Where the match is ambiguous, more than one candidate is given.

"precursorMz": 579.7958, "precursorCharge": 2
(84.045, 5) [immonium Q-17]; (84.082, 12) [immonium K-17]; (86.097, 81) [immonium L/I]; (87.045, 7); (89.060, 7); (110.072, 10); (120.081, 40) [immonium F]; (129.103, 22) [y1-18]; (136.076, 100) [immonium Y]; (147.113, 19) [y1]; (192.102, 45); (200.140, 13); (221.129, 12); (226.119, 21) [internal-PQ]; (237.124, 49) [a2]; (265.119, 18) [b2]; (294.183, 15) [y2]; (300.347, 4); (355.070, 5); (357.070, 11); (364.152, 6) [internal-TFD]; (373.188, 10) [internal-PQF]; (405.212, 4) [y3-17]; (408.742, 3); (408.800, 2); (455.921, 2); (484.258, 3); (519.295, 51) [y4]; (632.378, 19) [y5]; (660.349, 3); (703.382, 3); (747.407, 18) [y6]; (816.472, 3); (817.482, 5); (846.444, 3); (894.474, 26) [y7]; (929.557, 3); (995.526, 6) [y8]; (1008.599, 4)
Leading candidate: YTFDLPQFK (confidence 99%)
Mods: none | Molecular formula: C57H79N11O15 | Monoisotopic mass: 1157.5757 Da | Precursor error: +1.2 ppm | Explained intensity: 78% | Cleavages seen: 7 of 8 | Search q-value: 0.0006 | From protein: Calcium-dependent protein kinase 4 (CDPK4, Q8IBS5) | Protein positions: 287-295

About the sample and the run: Organism of origin: Plasmodium falciparum 3D7. Sample conditions: strain: 3D7. Proteolysis was carried out with trypsin. Mass spectrometer Q Exactive HF-X, fragmentation HCD.